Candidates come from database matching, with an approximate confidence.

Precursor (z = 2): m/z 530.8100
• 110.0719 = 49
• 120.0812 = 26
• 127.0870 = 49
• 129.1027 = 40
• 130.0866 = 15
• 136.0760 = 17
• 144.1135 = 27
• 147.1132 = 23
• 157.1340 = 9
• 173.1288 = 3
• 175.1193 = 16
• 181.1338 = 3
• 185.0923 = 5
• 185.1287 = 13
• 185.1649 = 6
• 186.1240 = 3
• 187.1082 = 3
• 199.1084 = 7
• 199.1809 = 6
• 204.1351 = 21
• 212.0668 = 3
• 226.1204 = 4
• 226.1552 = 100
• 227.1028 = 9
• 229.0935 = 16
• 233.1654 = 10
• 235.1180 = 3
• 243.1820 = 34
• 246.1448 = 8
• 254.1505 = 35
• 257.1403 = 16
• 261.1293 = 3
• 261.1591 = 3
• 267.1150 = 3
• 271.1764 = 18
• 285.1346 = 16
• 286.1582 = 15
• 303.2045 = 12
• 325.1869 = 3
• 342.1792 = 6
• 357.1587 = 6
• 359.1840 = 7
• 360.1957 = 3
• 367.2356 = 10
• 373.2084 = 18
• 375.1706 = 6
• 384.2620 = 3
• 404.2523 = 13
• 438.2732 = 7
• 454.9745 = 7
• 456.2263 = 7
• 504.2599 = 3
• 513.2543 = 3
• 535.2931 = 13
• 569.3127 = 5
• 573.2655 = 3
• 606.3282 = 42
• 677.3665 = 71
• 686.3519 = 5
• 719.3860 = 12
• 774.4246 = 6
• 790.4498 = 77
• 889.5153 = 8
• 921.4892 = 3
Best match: (carb)-KVIAAMTVGK, probability 90%
Calculated mass: 1059.6111 Da | Intensity explained: 50% | Taxon: Homo sapiens
What each peak is: y1-18 = 129.1027, y1-17 = 130.0866, a1 = 144.1135, y1 = 147.1132, internal IA-28 = 157.1340, internal IA = 185.1287, y2-18 = 186.1240, y2-17 = 187.1082, y2 = 204.1351, a2 = 243.1820, b2-17 = 254.1505, b2 = 271.1764, y3 = 303.2045, b3-17 = 367.2356, internal AAMT = 375.1706, b3 = 384.2620, y4 = 404.2523, b4-17 = 438.2732, y5 = 535.2931, y6 = 606.3282, y7 = 677.3665, y8 = 790.4498, y9 = 889.5153

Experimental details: Biological source: Homo sapiens. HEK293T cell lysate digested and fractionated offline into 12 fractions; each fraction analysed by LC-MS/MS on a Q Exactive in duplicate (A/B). Proteolysis was carried out with trypsin. The method of fragmentation was HCD.